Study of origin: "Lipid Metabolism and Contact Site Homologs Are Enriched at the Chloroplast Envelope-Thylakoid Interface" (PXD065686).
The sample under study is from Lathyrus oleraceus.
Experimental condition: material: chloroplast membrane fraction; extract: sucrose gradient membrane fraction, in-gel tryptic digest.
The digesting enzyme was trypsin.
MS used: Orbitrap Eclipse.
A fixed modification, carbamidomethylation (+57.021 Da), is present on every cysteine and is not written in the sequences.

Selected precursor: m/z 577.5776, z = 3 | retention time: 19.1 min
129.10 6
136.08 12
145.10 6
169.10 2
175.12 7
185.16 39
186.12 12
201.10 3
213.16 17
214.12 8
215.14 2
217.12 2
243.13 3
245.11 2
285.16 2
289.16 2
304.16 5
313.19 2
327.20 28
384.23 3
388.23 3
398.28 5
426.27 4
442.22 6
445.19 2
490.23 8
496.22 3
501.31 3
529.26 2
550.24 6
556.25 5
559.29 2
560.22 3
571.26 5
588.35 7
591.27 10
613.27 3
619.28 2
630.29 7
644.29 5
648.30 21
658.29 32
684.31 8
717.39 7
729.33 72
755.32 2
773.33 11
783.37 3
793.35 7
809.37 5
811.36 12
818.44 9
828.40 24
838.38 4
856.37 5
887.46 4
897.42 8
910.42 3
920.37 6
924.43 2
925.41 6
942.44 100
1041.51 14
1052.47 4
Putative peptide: DGEKVDEM(+15.99)YGTGEER
Posterior probability: 99%
Other candidates: n/a
Modifications: oxidation on M8
Formula: C69H107N19O31S
Theoretical neutral mass: 1729.7101 Da
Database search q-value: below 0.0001
Protein match: Thioredoxin domain-containing protein (KIW84_031585, A0A9D4XQW7)
Location: 121-135
Order taken from the database: D1-V5, G12-E13
Assigned peaks:
129.10 6 unassigned
136.08 12 imm Y
145.10 6 unassigned
169.10 2 unassigned
175.12 7 y(1)
185.16 39 unassigned
186.12 12 unassigned
201.10 3 unassigned
213.16 17 unassigned
214.12 8 unassigned
215.14 2 unassigned
217.12 2 unassigned
243.13 3 unassigned
245.11 2 unassigned
285.16 2 unassigned
289.16 2 unassigned
304.16 5 y(2)
313.19 2 unassigned
327.20 28 unassigned
384.23 3 unassigned
388.23 3 unassigned
398.28 5 unassigned
426.27 4 unassigned
442.22 6 unassigned
445.19 2 unassigned
490.23 8 y(4)
496.22 3 unassigned
501.31 3 unassigned
529.26 2 b(5)
550.24 6 unassigned
556.25 5 p-CH4SO³⁺
559.29 2 unassigned
560.22 3 unassigned
571.26 5 unassigned
588.35 7 unassigned
591.27 10 y(5)
613.27 3 unassigned
619.28 2 unassigned
630.29 7 y(6)-H2O
644.29 5 b(6)
648.30 21 y(6)
658.29 32 unassigned
684.31 8 unassigned
717.39 7 unassigned
729.33 72 unassigned
755.32 2 b(7)-H2O
773.33 11 b(7)
783.37 3 unassigned
793.35 7 y(7)-H2O
809.37 5 unassigned
811.36 12 y(7)
818.44 9 unassigned
828.40 24 unassigned
838.38 4 unassigned
856.37 5 b(8)-CH4SO
887.46 4 unassigned
897.42 8 unassigned
910.42 3 unassigned
920.37 6 b(8)
924.43 2 unassigned
925.41 6 unassigned
942.44 100 unassigned
1041.51 14 unassigned
1052.47 4 unassigned